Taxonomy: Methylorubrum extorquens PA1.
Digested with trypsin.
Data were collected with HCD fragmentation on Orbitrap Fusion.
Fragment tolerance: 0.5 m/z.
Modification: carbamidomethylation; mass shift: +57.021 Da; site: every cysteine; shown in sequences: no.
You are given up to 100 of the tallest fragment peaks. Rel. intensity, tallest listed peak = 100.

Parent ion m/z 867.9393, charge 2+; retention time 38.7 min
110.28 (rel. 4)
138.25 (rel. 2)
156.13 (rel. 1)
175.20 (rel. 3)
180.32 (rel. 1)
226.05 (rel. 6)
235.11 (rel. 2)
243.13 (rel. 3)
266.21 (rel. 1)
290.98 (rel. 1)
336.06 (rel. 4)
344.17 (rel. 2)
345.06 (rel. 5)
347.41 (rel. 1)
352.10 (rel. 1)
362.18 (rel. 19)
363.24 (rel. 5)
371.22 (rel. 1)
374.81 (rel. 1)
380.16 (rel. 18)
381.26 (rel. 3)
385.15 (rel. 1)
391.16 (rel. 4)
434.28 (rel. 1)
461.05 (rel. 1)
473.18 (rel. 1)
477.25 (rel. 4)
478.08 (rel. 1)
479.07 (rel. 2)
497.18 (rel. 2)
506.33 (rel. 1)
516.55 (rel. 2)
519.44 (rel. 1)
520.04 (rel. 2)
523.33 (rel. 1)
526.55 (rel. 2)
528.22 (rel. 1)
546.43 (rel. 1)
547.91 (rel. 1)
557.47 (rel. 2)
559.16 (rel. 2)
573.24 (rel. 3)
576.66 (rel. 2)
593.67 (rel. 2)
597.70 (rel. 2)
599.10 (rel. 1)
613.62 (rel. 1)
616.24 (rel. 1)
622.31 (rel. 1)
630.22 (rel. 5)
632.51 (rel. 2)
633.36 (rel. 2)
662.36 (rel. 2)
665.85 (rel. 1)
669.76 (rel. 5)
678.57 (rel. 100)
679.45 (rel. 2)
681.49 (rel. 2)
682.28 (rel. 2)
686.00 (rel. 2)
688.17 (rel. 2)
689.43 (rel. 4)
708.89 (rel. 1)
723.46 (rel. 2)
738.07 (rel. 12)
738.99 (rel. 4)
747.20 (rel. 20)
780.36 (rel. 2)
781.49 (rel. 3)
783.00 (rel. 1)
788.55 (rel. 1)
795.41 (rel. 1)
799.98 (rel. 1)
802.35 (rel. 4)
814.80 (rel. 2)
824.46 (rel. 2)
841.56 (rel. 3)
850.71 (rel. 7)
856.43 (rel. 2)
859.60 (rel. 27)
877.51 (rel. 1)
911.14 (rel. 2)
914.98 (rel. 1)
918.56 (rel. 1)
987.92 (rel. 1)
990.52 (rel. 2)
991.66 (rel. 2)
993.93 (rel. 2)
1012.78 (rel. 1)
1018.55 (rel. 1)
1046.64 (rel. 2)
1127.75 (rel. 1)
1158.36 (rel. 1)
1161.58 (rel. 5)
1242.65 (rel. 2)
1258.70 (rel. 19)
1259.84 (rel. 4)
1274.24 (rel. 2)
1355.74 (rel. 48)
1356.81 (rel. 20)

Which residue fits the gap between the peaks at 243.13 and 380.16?
The spacing of 137.03 matches histidine (H), whose residue mass is 137.06.

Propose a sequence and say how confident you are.
NQHPPGNMAVLVNSTR 99%

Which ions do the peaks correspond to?
678.57 = y13++ | 1355.74 = y13 | 1356.81 = y13 isotope | 747.20 = y14++ | 362.18 = b3-H2O | 1258.70 = y12 or b12 | 380.16 = b3 | 738.07 = y14-H2O++ | 226.05 = b2-NH3 | 1161.58 = y11 | 689.43 = y6 | 381.26 = b3 isotope | 175.20 = y1 | 243.13 = b2 | 841.56 = y8-H2O

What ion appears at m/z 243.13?
At m/z 243.13 the ion is b2, which denotes the first 2 residues (NQ), charge 1+.

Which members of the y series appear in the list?
y1, y6, y11, y13 and y14.

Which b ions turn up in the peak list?
b2 and b3.

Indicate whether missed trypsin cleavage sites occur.
No missed sites.